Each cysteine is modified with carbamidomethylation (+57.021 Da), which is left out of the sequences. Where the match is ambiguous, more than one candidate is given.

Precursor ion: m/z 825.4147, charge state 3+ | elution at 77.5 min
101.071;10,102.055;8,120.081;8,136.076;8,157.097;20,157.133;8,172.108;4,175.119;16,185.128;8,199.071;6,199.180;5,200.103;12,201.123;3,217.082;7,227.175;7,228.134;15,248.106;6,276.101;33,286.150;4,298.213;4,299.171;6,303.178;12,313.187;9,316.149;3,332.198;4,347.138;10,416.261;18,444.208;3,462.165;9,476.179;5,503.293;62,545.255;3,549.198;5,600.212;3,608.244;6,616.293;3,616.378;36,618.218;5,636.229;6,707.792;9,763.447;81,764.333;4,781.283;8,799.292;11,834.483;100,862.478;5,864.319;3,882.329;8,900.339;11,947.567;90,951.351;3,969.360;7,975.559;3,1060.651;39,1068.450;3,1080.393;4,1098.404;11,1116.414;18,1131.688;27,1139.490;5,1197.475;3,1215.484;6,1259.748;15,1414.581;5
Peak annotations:
m/z 175.119: y1
m/z 303.178: y2
m/z 416.261: y3
m/z 503.293: y4
m/z 616.378: y5
m/z 763.447: y6
m/z 834.483: y7
m/z 947.567: y8
m/z 1060.651: y9
m/z 1131.688: y10
m/z 1259.748: y11
m/z 276.101: b2
m/z 347.138: b3
m/z 462.165: b4
m/z 549.198: b5
m/z 636.229: b6
m/z 799.292: b7
m/z 900.339: b8
m/z 1116.414: b10
m/z 1215.484: b11
m/z 1414.581: b13
m/z 286.150: y2-NH3
m/z 618.218: b6-H2O
m/z 781.283: b7-H2O
m/z 882.329: b8-H2O
m/z 969.360: b9-H2O
m/z 1098.404: b10-H2O
m/z 1197.475: b11-H2O
m/z 248.106: a2
m/z 157.133: internal AI-CO
m/z 172.108: internal QA-CO
m/z 185.128: internal AI
m/z 199.071: internal SE-H2O
m/z 199.180: internal IL-CO
m/z 200.103: internal QA
m/z 201.123: internal LS
m/z 217.082: internal SE
m/z 227.175: internal IL
m/z 228.134: internal VQ
m/z 298.213: internal AIL
m/z 299.171: internal VQA
m/z 313.187: internal QAI
m/z 316.149: internal SEV
m/z 332.198: internal LAF
m/z 444.208: internal SEVQ
m/z 101.071: Imm-Q
m/z 102.055: Imm-E
m/z 120.081: Imm-F
m/z 136.076: Imm-Y
Best hit: [+43.0058]-TMADSSYTSEVQAILAFLSLQR (near certain, 99%)
Molecular formula: C107H172N28O37S; Precursor error: +2.6 ppm; Share of listed intensity explained: 91%; Bond coverage: 19 of 21; Source protein: Fermitin family homolog 3 (FERMT3, Q86UX7); Measured neutral mass: 2473.222 Da

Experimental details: Source organism: Homo sapiens. The sample: clinical group: histologically normal; time: adult; material: platelets; extract: SDS-PAGE gel protein fractionation; method: gel fractionation, LTQ Orbitrap Velos; fraction: 30. The digest was prepared with trypsin. Ion dissociation was performed by HCD.